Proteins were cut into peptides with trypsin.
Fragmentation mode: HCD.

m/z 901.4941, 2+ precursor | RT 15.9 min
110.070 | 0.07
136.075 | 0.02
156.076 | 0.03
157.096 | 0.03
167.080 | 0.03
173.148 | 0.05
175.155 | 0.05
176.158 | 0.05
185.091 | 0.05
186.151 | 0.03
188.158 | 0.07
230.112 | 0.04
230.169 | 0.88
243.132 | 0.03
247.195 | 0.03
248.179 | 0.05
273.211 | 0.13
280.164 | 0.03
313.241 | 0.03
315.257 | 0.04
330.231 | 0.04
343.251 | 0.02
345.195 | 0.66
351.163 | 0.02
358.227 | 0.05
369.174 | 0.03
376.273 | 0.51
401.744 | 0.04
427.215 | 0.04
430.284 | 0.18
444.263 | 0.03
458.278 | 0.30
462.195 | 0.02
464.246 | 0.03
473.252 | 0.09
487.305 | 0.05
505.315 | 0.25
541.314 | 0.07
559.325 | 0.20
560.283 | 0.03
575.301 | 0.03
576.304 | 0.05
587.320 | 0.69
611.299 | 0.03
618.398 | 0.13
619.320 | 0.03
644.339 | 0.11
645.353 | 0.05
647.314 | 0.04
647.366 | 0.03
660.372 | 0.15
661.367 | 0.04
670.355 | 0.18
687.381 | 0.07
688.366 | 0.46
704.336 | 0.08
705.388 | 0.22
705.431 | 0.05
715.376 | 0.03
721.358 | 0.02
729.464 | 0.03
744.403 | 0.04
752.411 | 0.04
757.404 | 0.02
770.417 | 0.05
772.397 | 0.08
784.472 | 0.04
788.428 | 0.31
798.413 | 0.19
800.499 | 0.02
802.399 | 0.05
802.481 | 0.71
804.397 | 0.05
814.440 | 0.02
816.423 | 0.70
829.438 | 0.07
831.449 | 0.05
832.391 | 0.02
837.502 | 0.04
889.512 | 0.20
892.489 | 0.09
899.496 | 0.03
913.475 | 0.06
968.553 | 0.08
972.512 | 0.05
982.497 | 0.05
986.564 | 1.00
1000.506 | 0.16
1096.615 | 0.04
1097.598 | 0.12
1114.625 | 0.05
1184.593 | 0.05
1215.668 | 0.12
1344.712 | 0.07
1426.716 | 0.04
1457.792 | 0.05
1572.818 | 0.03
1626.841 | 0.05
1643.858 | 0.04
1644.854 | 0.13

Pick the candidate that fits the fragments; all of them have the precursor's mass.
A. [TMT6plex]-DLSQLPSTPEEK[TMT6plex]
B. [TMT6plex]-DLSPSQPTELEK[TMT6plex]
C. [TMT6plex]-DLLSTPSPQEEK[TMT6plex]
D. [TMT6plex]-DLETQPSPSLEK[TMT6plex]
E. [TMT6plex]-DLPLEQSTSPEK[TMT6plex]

D ([TMT6plex]-DLETQPSPSLEK[TMT6plex]). Compare the matched b and y ions: 7 for A, 9 for B, 7 for C, 20 for D and 7 for E.

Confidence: firm, 99%
Fragment annotation:
| m/z | ion |
|---|---|
| 157.10 | internal PS-28 |
| 167.08 | internal PS-18 |
| 185.09 | internal PS |
| 230.11 | internal TQ |
| 230.17 | tag ion |
| 243.13 | internal LE |
| 345.20 | b1 |
| 369.17 | internal PSPS |
| 376.27 | y1 |
| 427.22 | internal PSLE |
| 430.28 | a2 |
| 458.28 | b2 |
| 487.31 | y2-18 |
| 505.32 | y2 |
| 559.33 | a3 |
| 587.32 | b3 |
| 611.30 | internal PSPSLE |
| 618.40 | y3 |
| 660.37 | a4 |
| 670.36 | b4-18 |
| 688.37 | b4 |
| 705.43 | y4 |
| 784.47 | y5-18 |
| 788.43 | a5 |
| 798.41 | b5-18 |
| 802.48 | y5 |
| 816.42 | b5 |
| 889.51 | y6 |
| 892.49 | precursor-18^2 |
| 913.48 | b6 |
| 968.55 | y7-18 |
| 972.51 | a7 |
| 982.50 | b7-18 |
| 986.56 | y7 |
| 1000.51 | b7 |
| 1096.62 | y8-18 |
| 1097.60 | y8-17 |
| 1114.63 | y8 |
| 1184.59 | b9 |
| 1215.67 | y9 |
| 1344.71 | y10 |
| 1426.72 | b11 |
| 1457.79 | y11 |